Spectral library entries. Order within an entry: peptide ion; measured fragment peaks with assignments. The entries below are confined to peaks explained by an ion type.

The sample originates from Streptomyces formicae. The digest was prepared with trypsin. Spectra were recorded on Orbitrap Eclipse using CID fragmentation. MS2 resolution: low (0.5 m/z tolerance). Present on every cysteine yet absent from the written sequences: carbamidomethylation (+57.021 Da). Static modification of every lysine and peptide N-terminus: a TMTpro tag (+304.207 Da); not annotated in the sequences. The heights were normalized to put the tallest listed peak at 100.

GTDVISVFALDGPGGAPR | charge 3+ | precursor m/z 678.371
272.2 (27) [y2]
343.2 (8) [y3]
400.2 (13) [y4]
440.2 (15) [y5-17]
529.3 (5) [y11(2+)]
550.3 (7) [a3]
554.3 (28) [y6]
555.4 (8) [y6 M+1]
562.3 (52) [b8(2+)]
578.3 (8) [b3]
579.3 (12) [y12(2+)]
593.3 (5) [y7-18]
597.9 (100) [b9(2+)]
611.3 (76) [y7]
612.3 (11) [y7 M+1]
654.4 (59) [b10(2+)]
708.4 (5) [y8-18]
712.0 (3) [b11(2+)]
726.4 (32) [y8]
727.4 (9) [y8 M+1]
740.4 (16) [b12(2+)]
790.5 (13) [b5]
817.4 (5) [b14(2+)]
821.4 (5) [y9-18]
839.4 (16) [y9]
840.3 (7) [y9 M+1]
845.9 (16) [b15(2+)]
859.5 (6) [b6-18]
877.5 (4) [b6]
881.4 (66) [b16(2+)]
910.5 (9) [y10]
976.6 (22) [b7]
977.5 (4) [b7 M+1]
1057.5 (7) [y11]
1123.6 (4) [b8]
1194.7 (4) [b9]
Confidence: confident, 99%

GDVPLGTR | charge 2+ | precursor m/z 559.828
175.1 (2) [y1]
316.1 (3) [y3-17]
333.2 (1) [y3]
477.3 (89) [b2]
478.3 (2) [b2 M+1]
526.3 (4) [y5-17]
543.3 (10) [y5]
550.8 (8) [parent-18(2+)]
576.3 (14) [b3]
642.4 (100) [y6]
786.5 (10) [b5]
843.6 (3) [b6]
926.5 (2) [b7-18]
944.6 (5) [b7]
945.6 (2) [b7 M+1]
Confidence: confident, 99%

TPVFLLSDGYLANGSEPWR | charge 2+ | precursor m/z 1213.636
378.3 (6) [a1]
406.3 (44) [b1]
407.3 (6) [b1 M+1]
441.2 (4) [y3-17]
458.2 (19) [y3]
459.2 (7) [y3 M+1]
574.5 (7) [a3]
602.4 (17) [b3]
603.5 (3) [b3 M+1]
721.4 (3) [a4]
731.3 (9) [y6]
732.3 (4) [y6 M+1]
749.5 (19) [b4]
750.5 (7) [b4 M+1]
845.3 (14) [y7]
862.6 (31) [b5]
863.5 (18) [b5 M+1]
916.5 (19) [y8]
957.6 (3) [b6-18]
975.6 (35) [b6]
976.6 (22) [b6 M+1]
1029.5 (16) [y9]
1062.6 (8) [b7]
1159.7 (5) [b8-18]
1177.7 (68) [b8]
1232.5 (8) [y11-17]
1233.6 (3) [y11-17 M+1]
1249.6 (100) [y11]
1364.6 (12) [y12]
1397.8 (13) [b10]
1398.7 (13) [b10 M+1]
1434.6 (6) [y13-17]
1435.6 (3) [y13-17 M+1]
1451.7 (37) [y13]
1510.9 (7) [b11]
1564.8 (31) [y14]
1581.8 (7) [b12]
1677.8 (14) [y15]
1678.8 (34) [b13-17]
1679.9 (7) [b13-17 M+1]
1824.9 (13) [y16]
1952.0 (7) [b16-17]
1953.0 (2) [b16-17 M+1]
1969.0 (4) [b16]
Confidence: confident, 99%